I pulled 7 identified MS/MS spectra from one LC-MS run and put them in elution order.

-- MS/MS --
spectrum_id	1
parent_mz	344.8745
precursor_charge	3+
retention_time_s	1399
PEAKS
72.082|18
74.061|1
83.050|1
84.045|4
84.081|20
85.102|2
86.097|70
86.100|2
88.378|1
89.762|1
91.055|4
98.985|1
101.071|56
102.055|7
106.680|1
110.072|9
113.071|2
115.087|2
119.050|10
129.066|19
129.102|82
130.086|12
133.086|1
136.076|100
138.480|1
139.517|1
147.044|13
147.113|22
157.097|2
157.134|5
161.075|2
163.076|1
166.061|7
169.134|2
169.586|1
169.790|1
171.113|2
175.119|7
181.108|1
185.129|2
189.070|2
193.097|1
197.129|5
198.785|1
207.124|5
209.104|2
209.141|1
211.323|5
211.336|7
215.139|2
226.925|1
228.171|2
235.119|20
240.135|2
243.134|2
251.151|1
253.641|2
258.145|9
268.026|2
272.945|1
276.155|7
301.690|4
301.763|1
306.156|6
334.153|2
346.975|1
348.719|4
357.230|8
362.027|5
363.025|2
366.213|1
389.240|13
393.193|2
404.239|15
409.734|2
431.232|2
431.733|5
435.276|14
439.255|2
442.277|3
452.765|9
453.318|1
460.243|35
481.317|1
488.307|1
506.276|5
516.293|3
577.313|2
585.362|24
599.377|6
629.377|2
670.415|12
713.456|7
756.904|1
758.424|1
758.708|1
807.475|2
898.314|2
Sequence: YGVKPVLEK
How sure: 0.99
Assignments:
72.082 → imm V
74.061 → y1++
84.045 → imm E-H2O
84.081 → imm K-NH3
86.097 → imm L/I
102.055 → imm E
129.102 → y1-H2O
130.086 → y1-NH3
136.076 → imm Y
147.113 → y1
193.097 → a2
258.145 → y2-H2O
276.155 → y2
348.719 → y6-NH3++
357.230 → y6++
389.240 → y3
431.232 → b4-NH3
435.276 → y8++
439.255 → internal PVLE
488.307 → y4
585.362 → y5
713.456 → y6

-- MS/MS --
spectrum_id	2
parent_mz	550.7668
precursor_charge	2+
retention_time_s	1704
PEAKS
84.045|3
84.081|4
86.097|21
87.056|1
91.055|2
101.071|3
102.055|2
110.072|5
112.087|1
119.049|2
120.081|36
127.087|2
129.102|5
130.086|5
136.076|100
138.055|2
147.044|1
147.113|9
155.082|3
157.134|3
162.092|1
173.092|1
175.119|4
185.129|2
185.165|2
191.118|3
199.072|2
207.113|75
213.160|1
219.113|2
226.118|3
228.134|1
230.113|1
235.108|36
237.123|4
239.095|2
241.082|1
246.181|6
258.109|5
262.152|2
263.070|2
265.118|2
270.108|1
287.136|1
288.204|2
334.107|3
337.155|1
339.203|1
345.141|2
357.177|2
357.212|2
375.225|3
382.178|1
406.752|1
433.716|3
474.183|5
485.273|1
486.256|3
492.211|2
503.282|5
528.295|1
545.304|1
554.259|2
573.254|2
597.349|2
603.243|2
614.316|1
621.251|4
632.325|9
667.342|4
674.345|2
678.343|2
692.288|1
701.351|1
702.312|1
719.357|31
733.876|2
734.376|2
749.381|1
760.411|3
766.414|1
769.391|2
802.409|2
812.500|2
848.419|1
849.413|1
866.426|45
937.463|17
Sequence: YAFSEQEVK
How sure: 0.99
Assignments:
84.045 → imm E-H2O
84.081 → imm K-NH3
101.071 → imm Q
102.055 → imm E
120.081 → imm F
129.102 → y1-H2O
130.086 → y1-NH3
136.076 → imm Y
147.113 → y1
191.118 → internal AF-CO
207.113 → a2
219.113 → internal AF
230.113 → internal EQ-CO
235.108 → b2
246.181 → y2
258.109 → internal EQ
345.141 → internal SEQ
357.177 → internal QEV
357.212 → y3-H2O
375.225 → y3
382.178 → b3
433.716 → y7++
474.183 → internal SEQE
485.273 → y4-H2O
486.256 → y4-NH3
492.211 → internal FSEQ
503.282 → y4
614.316 → y5-H2O
632.325 → y5
701.351 → y6-H2O
719.357 → y6
848.419 → y7-H2O
866.426 → y7
937.463 → y8
Another precursor seems to contribute: RM(ox)LFNATQQEELR (3+, m/z 551.28): y1 175.119, y2 288.204, y5 674.345, b5 678.343, b6 749.381, y6 802.409

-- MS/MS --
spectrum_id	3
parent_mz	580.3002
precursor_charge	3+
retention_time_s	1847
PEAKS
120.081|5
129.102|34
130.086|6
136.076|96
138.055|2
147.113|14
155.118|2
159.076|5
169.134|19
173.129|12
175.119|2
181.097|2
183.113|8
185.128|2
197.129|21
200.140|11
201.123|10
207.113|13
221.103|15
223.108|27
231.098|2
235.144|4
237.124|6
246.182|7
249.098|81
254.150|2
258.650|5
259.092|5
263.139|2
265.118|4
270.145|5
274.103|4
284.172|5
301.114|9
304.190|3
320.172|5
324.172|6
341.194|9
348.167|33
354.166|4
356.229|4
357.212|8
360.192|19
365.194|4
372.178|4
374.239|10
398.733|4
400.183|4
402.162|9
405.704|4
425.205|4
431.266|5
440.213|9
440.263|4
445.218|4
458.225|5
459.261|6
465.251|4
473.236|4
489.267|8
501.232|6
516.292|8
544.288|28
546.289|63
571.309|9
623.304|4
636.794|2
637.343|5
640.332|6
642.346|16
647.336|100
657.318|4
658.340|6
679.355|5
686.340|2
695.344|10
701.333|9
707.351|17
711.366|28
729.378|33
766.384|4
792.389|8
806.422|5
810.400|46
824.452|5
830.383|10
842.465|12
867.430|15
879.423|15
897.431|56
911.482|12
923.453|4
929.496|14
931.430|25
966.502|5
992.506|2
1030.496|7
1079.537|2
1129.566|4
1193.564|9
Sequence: AKEELASLSYTGDQVK
How sure: 0.99
Assignments:
129.102 → y1-H2O
130.086 → y1-NH3
136.076 → imm Y
147.113 → y1
159.076 → internal AS
173.129 → internal SL-CO
183.113 → b2-NH3
185.128 → internal LA
200.140 → b2
201.123 → internal SL
221.103 → b4-NH3++
231.098 → internal EE-CO
237.124 → internal YT-CO
246.182 → y2
259.092 → internal EE
265.118 → internal YT
274.103 → internal TGD
301.114 → internal GDQ
324.172 → y6++
354.166 → internal EEL-H2O
356.229 → y3-H2O
357.212 → y3-NH3
365.194 → b7++
372.178 → internal EEL
374.239 → y3
400.183 → internal GDQV
402.162 → internal TGDQ
405.704 → y7++
440.213 → b4-H2O
458.225 → b4
465.251 → b9++
489.267 → y4
546.289 → y5
571.309 → b5
642.346 → b6
647.336 → y6
711.366 → b7-H2O
729.378 → b7
792.389 → y7-H2O
810.400 → y7
824.452 → b8-H2O
842.465 → b8
879.423 → y8-H2O
897.431 → y8
911.482 → b9-H2O
929.496 → b9
992.506 → y9-H2O
1079.537 → y10-H2O

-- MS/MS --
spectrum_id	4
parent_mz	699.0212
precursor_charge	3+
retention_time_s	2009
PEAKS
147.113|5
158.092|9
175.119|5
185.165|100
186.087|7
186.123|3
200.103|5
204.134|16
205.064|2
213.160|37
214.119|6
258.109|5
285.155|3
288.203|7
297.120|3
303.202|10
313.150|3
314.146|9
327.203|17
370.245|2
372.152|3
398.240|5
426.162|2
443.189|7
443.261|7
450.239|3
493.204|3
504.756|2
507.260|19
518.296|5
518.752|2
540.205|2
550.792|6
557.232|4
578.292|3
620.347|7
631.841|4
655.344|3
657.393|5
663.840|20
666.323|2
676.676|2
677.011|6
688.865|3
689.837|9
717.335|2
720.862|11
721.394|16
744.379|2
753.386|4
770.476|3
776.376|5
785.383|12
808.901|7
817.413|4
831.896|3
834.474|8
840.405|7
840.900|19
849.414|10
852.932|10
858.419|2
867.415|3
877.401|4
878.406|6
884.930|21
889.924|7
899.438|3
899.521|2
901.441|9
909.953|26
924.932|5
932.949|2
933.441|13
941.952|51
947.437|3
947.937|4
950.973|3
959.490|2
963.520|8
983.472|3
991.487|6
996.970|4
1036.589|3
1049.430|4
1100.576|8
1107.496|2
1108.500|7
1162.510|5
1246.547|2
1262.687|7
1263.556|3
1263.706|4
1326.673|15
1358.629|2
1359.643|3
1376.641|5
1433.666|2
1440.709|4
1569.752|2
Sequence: LVNAQENPEHEITIGM(ox)VGK
How sure: 0.99
Assignments:
147.113 → y1
158.092 → internal NA-CO
185.165 → a2
186.087 → internal NA
186.123 → y2-H2O
200.103 → internal AQ
204.134 → y2
205.064 → internal GM(ox)
213.160 → b2
214.119 → internal VN
258.109 → internal QE
285.155 → internal VNA
303.202 → y3
314.146 → internal NAQ
327.203 → b3
370.245 → a4
372.152 → internal QEN
398.240 → b4
443.189 → internal NAQE
443.261 → y5-CH4SO
450.239 → y4
493.204 → internal PEHE
507.260 → y5
550.792 → y10++
620.347 → y6
631.841 → y12-CH4SO++
655.344 → b6
657.393 → y7-CH4SO
663.840 → y12++
688.865 → y13-CH4SO++
720.862 → y13++
721.394 → y7
753.386 → y14-CH4SO++
770.476 → y8-CH4SO
776.376 → y14-H2O++
785.383 → y14++
817.413 → y15-CH4SO++
834.474 → y8
840.405 → y15-H2O++
840.900 → y15-NH3++
849.414 → y15++
852.932 → y16-CH4SO++
884.930 → y16++
899.521 → y9-CH4SO
909.953 → y17-CH4SO++
932.949 → y17-H2O++
933.441 → y17-NH3++
941.952 → y17++
959.490 → y18-CH4SO++
963.520 → y9
991.487 → y18++
1100.576 → y10
1326.673 → y12
1440.709 → y13
1569.752 → y14

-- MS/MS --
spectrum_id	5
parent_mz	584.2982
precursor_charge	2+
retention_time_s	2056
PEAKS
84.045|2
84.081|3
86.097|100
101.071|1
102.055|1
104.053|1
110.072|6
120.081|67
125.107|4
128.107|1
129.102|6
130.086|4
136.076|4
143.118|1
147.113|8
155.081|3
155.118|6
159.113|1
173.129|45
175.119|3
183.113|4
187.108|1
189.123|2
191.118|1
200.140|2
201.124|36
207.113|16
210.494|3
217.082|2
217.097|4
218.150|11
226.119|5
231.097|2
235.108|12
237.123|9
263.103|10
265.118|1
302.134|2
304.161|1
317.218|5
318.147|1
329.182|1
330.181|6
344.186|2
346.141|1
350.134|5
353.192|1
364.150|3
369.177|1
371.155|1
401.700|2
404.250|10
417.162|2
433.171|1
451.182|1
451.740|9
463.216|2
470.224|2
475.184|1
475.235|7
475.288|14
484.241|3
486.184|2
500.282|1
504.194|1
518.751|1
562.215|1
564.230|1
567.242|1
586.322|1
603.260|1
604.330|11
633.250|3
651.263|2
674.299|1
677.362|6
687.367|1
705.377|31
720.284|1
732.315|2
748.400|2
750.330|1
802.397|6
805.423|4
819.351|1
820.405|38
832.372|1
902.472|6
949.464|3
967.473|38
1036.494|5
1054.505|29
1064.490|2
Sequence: LSFDTEASVAK
How sure: 0.99
Assignments:
84.045 → imm E-H2O
84.081 → imm K-NH3
86.097 → imm L/I
102.055 → imm E
120.081 → imm F
129.102 → y1-H2O
130.086 → y1-NH3
147.113 → y1
159.113 → internal SV-CO
173.129 → a2
183.113 → b2-H2O
187.108 → internal SV
200.140 → y2-H2O
201.124 → b2
207.113 → internal SF-CO
217.082 → internal DT
217.097 → internal SF-H2O
218.150 → y2
231.097 → internal TE
235.108 → internal SF
263.103 → internal FD
302.134 → internal TEA
317.218 → y3
329.182 → internal ASVA
330.181 → b3-H2O
344.186 → y7-H2O++
346.141 → internal FDT-H2O
350.134 → internal SFD
353.192 → y7++
364.150 → internal FDT
401.700 → y8-H2O++
404.250 → y4
417.162 → internal DTEA
451.182 → internal SFDT
463.216 → b4
475.235 → y9-H2O++
475.288 → y5
484.241 → y9++
518.751 → y10-H2O++
586.322 → y6-H2O
604.330 → y6
687.367 → y7-H2O
705.377 → y7
802.397 → y8-H2O
820.405 → y8
949.464 → y9-H2O
967.473 → y9
1036.494 → y10-H2O
1054.505 → y10

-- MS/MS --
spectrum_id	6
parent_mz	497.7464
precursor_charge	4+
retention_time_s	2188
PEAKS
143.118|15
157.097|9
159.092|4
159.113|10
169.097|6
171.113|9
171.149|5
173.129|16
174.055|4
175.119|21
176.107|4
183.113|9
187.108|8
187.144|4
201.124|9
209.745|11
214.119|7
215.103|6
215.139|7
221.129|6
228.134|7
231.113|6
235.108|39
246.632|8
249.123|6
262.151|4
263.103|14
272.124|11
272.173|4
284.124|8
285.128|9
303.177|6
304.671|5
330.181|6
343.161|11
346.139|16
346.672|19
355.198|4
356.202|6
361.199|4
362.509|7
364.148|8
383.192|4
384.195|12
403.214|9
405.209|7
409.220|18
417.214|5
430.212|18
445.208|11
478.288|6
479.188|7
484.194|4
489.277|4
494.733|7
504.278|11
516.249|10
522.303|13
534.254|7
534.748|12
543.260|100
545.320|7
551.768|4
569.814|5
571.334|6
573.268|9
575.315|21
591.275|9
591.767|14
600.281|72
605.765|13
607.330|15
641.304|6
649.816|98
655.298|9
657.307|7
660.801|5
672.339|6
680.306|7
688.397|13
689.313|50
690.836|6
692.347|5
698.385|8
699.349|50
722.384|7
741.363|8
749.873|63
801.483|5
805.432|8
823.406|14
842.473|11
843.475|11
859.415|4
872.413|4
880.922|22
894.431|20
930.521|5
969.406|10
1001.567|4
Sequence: AGVDFTVVNPEHDERFR
How sure: 0.99
Assignments:
157.097 → internal GV
173.129 → internal TV-CO
175.119 → y1
183.113 → internal TV-H2O
187.108 → internal VD-CO
201.124 → internal TV
214.119 → internal VN
215.103 → internal VD
221.129 → internal FT-CO
228.134 → b3
231.113 → internal FT-H2O
235.108 → internal DF-CO
249.123 → internal FT
263.103 → internal DF
272.124 → internal GVD
343.161 → b4
346.139 → internal DFT-H2O
362.509 → y8+++
364.148 → internal DFT
430.212 → y6++
478.288 → y3
479.188 → internal PEHD
494.733 → y7++
534.254 → y8-H2O++
534.748 → y8-NH3++
543.260 → y8++
573.268 → b6-H2O
591.275 → b6
591.767 → y9-NH3++
600.281 → y9++
607.330 → y4
641.304 → y10-NH3++
649.816 → y10++
672.339 → b7-H2O
690.836 → y11-NH3++
699.349 → y11++
741.363 → y12-NH3++
749.873 → y12++
823.406 → y13++
859.415 → y6
872.413 → y14-NH3++
880.922 → y14++

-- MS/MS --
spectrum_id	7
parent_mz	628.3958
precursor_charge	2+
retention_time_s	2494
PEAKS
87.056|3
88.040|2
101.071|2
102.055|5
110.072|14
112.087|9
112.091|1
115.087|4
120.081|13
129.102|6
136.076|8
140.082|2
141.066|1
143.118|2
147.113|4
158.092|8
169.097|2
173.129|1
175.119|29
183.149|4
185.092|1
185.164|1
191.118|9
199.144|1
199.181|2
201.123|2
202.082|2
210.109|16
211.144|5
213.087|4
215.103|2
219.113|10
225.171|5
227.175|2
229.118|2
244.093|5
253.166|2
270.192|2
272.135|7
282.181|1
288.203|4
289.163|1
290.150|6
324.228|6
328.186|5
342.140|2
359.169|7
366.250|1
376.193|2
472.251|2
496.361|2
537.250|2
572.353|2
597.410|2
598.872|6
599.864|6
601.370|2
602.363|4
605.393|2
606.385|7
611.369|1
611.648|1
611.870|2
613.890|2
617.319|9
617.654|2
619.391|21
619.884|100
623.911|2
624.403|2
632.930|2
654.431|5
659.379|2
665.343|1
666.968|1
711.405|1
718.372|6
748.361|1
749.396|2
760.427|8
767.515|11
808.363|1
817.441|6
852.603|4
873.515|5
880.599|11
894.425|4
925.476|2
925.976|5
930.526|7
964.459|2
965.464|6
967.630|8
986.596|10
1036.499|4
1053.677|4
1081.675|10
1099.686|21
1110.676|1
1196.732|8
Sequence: RILITGLLSNR
How sure: 0.99
Assignments:
87.056 → imm N
112.087 → imm R-NH3
158.092 → y1-NH3
173.129 → internal LS-CO
175.119 → y1
199.181 → internal IL-CO
201.123 → internal LS
202.082 → internal SN
227.175 → internal IL
253.166 → b2-NH3
270.192 → b2
272.135 → y2-NH3
289.163 → y2
359.169 → y3-NH3
366.250 → b3-NH3
376.193 → y3
472.251 → y4-NH3
496.361 → b4
597.410 → b5
602.363 → y5
619.391 → prec-H2O++
619.884 → prec-NH3++
654.431 → b6
659.379 → y6
760.427 → y7
767.515 → b7
852.603 → a8
873.515 → y8
880.599 → b8
967.630 → b9
986.596 → y9
1053.677 → a10
1081.675 → b10
1099.686 → y10

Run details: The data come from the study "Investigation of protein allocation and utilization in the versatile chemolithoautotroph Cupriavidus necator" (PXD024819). The specimen is from Cupriavidus necator H16. Conditions of this sample: strain: H16 (DSM 428); genome: GCA_000009285.2; material: whole cells; setting: chemostat steady state; medium: minimal medium, ammonium limitation (fructose carbon source); dilution rate: 0.20 per hour. The peptides come from proteins digested with trypsin. Instrument and fragmentation method: Q Exactive HF, HCD.